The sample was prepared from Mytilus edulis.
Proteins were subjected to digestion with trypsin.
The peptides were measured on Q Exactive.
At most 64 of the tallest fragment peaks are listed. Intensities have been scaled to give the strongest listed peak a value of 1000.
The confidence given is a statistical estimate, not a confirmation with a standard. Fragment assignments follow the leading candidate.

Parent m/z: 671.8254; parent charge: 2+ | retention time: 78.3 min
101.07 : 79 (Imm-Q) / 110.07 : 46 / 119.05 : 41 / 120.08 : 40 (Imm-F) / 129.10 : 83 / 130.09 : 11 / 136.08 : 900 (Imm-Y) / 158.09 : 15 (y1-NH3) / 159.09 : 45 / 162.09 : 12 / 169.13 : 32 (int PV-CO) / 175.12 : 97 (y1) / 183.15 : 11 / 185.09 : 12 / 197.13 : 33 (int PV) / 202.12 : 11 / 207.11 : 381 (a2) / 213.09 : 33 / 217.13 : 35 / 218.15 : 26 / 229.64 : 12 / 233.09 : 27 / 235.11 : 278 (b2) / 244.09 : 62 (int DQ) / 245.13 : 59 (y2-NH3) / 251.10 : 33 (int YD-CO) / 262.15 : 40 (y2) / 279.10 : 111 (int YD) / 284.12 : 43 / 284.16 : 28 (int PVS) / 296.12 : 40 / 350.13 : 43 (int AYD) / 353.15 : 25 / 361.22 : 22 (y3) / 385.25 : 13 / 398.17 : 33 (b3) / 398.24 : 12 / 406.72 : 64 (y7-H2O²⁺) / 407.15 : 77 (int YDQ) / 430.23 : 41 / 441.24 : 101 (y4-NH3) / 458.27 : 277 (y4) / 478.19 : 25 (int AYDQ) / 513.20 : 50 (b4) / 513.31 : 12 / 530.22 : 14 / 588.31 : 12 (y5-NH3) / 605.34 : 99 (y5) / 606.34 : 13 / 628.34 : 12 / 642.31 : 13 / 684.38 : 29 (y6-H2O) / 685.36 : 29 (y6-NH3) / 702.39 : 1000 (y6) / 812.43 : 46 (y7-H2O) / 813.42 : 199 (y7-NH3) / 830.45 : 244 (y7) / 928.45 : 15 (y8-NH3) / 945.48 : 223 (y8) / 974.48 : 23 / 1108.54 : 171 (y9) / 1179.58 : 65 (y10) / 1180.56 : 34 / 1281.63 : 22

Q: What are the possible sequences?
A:
1. YAYDQPFPVSR | 0.99

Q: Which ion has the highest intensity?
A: It is y6 at m/z 702.39: the last 6 residues (PFPVSR), charge 1+.

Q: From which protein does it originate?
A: Proteasome subunit alpha type (MEDL_52999, A0A8S3UDK6), residues 97 to 107; number of other genes with the same peptide: 1.

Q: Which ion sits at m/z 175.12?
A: Peak at m/z 175.12, assigned y1: the last residue (R), charge 1+.

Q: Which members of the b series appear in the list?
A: b2, b3 and b4.